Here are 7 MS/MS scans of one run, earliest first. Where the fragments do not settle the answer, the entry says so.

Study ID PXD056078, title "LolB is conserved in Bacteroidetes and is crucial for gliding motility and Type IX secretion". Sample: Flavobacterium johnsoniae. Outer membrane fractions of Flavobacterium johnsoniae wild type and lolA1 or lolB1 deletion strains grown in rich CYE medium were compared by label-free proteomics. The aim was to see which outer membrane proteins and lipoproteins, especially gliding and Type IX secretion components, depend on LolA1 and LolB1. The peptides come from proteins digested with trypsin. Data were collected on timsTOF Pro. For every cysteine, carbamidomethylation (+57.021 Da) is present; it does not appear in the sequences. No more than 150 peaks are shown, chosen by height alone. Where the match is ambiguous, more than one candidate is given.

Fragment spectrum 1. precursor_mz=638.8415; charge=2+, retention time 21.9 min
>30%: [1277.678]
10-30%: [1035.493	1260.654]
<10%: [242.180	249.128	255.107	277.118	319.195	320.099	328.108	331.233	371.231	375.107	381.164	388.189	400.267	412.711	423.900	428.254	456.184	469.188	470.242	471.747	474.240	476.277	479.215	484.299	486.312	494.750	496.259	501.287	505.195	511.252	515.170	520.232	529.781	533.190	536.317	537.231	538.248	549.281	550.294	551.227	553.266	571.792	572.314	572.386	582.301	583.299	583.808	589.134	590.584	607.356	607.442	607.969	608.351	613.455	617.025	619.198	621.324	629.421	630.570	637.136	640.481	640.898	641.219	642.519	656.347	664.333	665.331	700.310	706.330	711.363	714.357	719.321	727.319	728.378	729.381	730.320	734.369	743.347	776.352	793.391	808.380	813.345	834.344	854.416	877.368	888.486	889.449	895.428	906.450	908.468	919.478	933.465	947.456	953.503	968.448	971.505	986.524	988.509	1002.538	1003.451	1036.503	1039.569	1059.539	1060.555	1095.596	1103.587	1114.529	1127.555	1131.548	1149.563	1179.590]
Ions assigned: y6+ at 664.333, y7+ at 793.391, y8+ at 906.450, y9+ at 1035.493, y10++ at 582.301, b3+ at 371.231, b6+ at 728.378, b8+ at 988.509, b8++ at 494.750, b9+ at 1059.539, y7-CH4SO+ at 729.381, y7-NH3+ at 776.352, y7-H2O++ at 388.189, y8-NH3+ at 889.449, y9-CH4SO+ at 971.505, b6-NH3+ at 711.363, y6+ isotope at 665.331, y9+ isotope at 1036.503
Plausible peptides:
* LKELEDM(+15.99)IAAK | secure

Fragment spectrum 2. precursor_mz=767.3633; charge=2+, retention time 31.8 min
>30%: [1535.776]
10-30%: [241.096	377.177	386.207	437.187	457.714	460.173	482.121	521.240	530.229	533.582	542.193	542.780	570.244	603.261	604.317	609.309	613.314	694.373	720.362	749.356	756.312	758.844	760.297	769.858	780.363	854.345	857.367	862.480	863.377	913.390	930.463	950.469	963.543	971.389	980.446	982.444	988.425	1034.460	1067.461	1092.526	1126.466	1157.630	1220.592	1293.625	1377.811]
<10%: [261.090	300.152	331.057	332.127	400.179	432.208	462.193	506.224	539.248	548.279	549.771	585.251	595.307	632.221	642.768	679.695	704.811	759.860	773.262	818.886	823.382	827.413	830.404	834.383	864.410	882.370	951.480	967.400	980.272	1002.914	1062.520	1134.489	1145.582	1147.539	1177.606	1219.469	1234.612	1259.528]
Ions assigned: y6+ at 780.363, y8+ at 950.469, y10+ at 1234.612, b4+ at 437.187, b9+ at 982.444, b8-NH3+ at 834.383, prec-NH3++ at 758.844, y8+ isotope at 951.480
Plausible peptides:
* ANNHFVAPMFEEK | probable

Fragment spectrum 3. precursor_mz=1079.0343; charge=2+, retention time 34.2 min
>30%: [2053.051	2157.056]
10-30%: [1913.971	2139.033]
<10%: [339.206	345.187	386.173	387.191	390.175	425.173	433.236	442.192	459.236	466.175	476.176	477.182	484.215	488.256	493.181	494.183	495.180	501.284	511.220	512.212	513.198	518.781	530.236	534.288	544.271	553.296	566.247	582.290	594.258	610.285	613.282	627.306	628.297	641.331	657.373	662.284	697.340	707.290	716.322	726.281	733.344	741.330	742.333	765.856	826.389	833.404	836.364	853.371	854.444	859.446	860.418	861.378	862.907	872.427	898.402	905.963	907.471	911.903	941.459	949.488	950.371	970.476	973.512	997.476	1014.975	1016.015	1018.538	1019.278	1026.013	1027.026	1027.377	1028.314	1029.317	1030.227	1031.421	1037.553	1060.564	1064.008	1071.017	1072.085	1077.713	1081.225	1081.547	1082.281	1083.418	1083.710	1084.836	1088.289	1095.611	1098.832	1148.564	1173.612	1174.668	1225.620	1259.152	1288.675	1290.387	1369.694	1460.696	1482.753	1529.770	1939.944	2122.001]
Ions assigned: y4+ at 433.236, y5+ at 534.288, y6+ at 697.340, y7+ at 860.418, y8+ at 973.512, y10+ at 1173.612, y13+ at 1529.770, y17+ at 1913.971, b4+ at 442.192, b6+ at 628.297, b13+ at 1460.696, b17+ at 1939.944, b4-NH3+ at 425.173, b5-H2O+ at 511.220, b6-H2O+ at 610.285, b8-NH3+ at 853.371, prec+ at 2157.056
Plausible peptides:
* QDPTSVNQNLSLYYTQSAK | probable

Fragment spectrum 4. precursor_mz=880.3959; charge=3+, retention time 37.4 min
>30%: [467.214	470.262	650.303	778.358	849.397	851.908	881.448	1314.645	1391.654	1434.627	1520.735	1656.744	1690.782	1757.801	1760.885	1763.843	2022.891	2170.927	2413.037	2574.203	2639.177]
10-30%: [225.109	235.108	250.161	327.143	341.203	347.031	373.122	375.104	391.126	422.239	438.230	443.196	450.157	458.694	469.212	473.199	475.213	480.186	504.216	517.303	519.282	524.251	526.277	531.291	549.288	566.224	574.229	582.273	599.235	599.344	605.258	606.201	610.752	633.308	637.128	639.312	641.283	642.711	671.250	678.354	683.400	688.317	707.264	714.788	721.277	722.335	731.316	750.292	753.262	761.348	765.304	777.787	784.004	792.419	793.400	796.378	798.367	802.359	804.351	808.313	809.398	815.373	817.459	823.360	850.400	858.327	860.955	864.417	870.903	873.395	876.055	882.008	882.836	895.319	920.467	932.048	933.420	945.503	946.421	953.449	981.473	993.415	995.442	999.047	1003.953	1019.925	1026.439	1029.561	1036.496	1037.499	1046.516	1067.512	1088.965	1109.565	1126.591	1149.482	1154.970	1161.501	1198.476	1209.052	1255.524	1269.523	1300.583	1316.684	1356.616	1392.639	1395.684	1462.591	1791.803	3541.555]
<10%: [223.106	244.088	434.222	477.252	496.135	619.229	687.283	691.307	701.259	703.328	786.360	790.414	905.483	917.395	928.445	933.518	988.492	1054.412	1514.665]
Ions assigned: y7+ at 933.420, y7++ at 467.214, y8+ at 1046.516, y15++ at 946.421, y16++ at 1019.925, y19+ at 2413.037, b4+ at 470.262, b7+ at 849.397, y6-NH3+ at 802.359, y7-NH3++ at 458.694, y19-NH3++ at 1198.476, b6-NH3+ at 731.316, b8-NH3+ at 995.442, prec+ at 2639.177, b7+ isotope at 850.400
Plausible peptides:
* ILNEMM(+15.99)TYADTMYINTNEHYR | uncertain
* ILNEM(+15.99)MTYADTMYINTNEHYR | outside chance
The site of the modification is ambiguous.

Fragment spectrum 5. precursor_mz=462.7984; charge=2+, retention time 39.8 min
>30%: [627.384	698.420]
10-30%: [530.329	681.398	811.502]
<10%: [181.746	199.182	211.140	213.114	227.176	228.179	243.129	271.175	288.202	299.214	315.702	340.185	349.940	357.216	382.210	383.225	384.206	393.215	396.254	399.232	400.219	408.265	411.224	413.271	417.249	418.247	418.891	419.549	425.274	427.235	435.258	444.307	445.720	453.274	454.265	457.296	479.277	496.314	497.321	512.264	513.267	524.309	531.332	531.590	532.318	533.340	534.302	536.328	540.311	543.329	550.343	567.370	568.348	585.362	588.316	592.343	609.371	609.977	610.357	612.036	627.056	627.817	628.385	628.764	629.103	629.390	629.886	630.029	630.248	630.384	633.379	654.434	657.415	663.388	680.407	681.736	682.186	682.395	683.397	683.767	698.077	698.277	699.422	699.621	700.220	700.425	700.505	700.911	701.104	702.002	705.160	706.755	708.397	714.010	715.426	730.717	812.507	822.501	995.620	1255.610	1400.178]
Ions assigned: y2+ at 288.202, y3+ at 417.249, y4+ at 530.329, y5+ at 627.384, y6+ at 698.420, y7+ at 811.502, b2+ at 227.176, y2-NH3+ at 271.175, y3-H2O+ at 399.232, y3-NH3+ at 400.219, y5-H2O+ at 609.371, y5-NH3+ at 610.357, y6-H2O+ at 680.407, y6-NH3+ at 681.398, a2+ at 199.182, int PLE at 340.185, int APLE at 411.224, int PLEL at 453.274, b2+ isotope at 228.179, y4+ isotope at 531.332, y5+ isotope at 628.385, y5+ 2nd isotope at 629.390, y6-NH3+ isotope at 682.395, y6+ isotope at 699.422, y7+ isotope at 812.507
Plausible peptides:
* LIAPLELR | uncertain
* ILAPLELR | uncertain
These differ only by I and L, which have the same mass.

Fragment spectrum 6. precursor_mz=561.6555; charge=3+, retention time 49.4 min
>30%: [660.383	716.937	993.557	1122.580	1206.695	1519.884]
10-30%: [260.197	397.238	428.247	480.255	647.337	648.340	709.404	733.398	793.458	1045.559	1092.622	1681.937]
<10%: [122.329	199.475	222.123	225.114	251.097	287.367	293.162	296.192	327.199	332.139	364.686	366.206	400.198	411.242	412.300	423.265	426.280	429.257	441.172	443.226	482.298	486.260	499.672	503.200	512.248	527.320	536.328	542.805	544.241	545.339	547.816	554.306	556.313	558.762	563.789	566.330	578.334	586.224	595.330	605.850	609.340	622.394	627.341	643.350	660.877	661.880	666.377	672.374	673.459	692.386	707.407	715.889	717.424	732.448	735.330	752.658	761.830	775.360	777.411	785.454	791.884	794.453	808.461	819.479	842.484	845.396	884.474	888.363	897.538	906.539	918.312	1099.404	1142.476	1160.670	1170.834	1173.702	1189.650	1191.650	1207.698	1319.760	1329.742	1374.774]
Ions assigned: y2+ at 260.197, y6+ at 793.458, y7+ at 906.539, y8+ at 993.557, y9+ at 1092.622, y10+ at 1206.695, y11+ at 1319.760, y11++ at 660.383, y12++ at 716.937, y13+ at 1519.884, b7+ at 777.411, y5-H2O+ at 647.337, y10-NH3+ at 1189.650, y10-NH3++ at 595.330, b6-H2O+ at 672.374, y5-H2O+ isotope at 648.340, y10+ isotope at 1207.698
Plausible peptides:
* YSLLNVSLKEFELK | secure

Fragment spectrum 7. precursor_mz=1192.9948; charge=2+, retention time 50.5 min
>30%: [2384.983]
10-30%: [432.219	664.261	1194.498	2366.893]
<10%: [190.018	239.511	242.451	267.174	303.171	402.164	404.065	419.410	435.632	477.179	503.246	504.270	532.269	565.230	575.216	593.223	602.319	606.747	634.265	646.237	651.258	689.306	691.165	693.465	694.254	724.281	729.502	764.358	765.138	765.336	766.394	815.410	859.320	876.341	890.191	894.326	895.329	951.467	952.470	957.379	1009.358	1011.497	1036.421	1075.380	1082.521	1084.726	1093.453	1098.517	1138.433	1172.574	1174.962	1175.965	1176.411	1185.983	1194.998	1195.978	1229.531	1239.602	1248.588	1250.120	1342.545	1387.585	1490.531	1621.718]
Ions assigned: y2+ at 303.171, y3+ at 432.219, y5+ at 602.319, y7+ at 951.467, y8+ at 1098.517, y9+ at 1229.531, b5+ at 593.223, b6+ at 664.261, b9+ at 1009.358, b5-H2O+ at 575.216, b6-H2O+ at 646.237, b8-H2O+ at 876.341, b10-H2O+ at 1138.433, prec+ at 2384.983, y7+ isotope at 952.470
Plausible peptides:
* AENDYATEDFMM(+15.99)WYVAEQR | uncertain
* AENDYATEDFM(+15.99)MWYVAEQR | uncertain
The site of the modification is ambiguous.